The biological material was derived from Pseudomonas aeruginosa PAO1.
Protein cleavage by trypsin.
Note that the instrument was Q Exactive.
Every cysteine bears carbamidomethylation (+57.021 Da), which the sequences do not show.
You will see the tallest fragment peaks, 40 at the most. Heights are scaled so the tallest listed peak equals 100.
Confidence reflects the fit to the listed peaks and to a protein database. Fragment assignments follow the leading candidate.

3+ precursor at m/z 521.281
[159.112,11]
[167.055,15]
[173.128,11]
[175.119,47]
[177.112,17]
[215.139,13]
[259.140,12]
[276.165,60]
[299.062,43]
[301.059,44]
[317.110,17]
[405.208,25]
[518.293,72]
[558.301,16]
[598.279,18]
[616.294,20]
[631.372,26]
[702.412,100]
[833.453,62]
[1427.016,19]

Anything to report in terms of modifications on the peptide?
None to report.

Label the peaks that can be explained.
175.119	y1
276.165	y2
405.208	y3
518.293	y4
631.372	y5
702.412	y6
833.453	y7
616.294	b6
259.140	y2-NH3
598.279	b6-H2O
173.128	a2
317.110	internal SDN

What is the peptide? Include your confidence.
LSVSDNIMAILETR 99%

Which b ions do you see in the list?
b6.

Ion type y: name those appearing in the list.
y1, y2, y3, y4, y5, y6 and y7.